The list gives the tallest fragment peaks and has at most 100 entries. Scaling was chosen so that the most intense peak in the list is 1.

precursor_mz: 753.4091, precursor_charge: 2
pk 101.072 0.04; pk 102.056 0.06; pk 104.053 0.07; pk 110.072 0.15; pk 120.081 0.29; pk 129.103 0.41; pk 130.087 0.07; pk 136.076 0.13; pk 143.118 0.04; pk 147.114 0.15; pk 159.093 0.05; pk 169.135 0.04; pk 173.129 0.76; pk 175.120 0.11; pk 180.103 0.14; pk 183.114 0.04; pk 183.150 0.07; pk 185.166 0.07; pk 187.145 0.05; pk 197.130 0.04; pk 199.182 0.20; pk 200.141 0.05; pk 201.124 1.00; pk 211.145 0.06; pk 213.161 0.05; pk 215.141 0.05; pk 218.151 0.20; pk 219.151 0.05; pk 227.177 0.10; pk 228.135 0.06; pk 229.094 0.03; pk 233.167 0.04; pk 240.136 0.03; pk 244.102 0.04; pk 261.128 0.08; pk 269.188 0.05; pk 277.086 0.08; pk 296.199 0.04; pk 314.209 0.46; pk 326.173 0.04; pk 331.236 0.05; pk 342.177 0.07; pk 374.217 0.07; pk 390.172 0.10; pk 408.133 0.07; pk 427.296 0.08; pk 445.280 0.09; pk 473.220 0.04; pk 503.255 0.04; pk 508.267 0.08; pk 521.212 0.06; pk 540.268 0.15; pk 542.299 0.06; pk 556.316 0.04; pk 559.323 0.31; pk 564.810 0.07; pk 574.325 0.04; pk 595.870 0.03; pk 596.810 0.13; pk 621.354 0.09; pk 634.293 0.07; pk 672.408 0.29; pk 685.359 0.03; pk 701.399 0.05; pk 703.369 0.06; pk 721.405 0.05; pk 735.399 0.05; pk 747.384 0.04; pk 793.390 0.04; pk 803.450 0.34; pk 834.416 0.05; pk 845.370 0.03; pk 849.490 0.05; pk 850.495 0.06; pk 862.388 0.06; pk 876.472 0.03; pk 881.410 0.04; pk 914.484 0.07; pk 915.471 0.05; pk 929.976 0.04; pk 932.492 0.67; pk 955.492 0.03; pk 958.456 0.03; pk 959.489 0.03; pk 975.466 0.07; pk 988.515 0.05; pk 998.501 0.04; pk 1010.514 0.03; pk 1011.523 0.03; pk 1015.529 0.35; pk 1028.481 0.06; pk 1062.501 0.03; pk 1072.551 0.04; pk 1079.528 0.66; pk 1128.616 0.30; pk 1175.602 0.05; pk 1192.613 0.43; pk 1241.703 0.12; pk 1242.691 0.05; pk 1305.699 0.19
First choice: TVILM[+15.9949]EMINNIAK (confident)
PTMs: oxidation on M5
Explained intensity: 76%
Bond coverage: 11 of 12
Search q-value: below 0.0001
Protein: ATP synthase subunit beta (atpD, Q72E04)
Residues: 163-175
Species: Nitratidesulfovibrio vulgaris
Order taken from the database: T1-V2
Marked peaks: y1 (147.114), y2 (218.151), y3 (331.236), y4 (445.280), y5 (559.323), y6 (672.408), y7 (803.450), y8 (932.492), y9 (1079.528), y9 2+ (540.268), y10 (1192.613), y10 2+ (596.810), y11 (1305.699), b2 (201.124), b3 (314.209), b4 (427.296), b5 (574.325), b6 (703.369), b7 (834.416), y1-H2O (129.103), y1-NH3 (130.087), y2-H2O (200.141), y5-NH3 (542.299), y8-H2O (914.484), y8-NH3 (915.471), y9-CH4SO (1015.529), y9-NH3 (1062.501), y9-CH4SO 2+ (508.267), y10-CH4SO (1128.616), y10-CH4SO 2+ (564.810), y11-CH4SO (1241.703), b2-H2O (183.114), b3-H2O (296.199), b5-H2O (556.316), b6-H2O (685.359), a2 (173.129), internal VI-CO (185.166), internal IL-CO (199.182), internal VI (213.161), internal IL (227.177), internal IN (228.135), internal NN (229.094), internal LM[+15.9949] (261.128), internal M[+15.9949]E (277.086), internal INN (342.177), internal LM[+15.9949]E (390.172), internal MINN (473.220), internal ILM[+15.9949]E (503.255), internal LM[+15.9949]EM (521.212), imm(E) (102.056), imm(M) (104.053)

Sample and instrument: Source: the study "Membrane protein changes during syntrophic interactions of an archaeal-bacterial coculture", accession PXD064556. The study's record names Nitratidesulfovibrio vulgaris str. Hildenborough and Methanococcus maripaludis S2. Sample conditions: material: whole cells; medium: CCMA medium, anaerobic, 37 °C; time: stationary phase. enzyme=trypsin. Acquisition details: instrument Orbitrap Exploris 480, fragmentation HCD.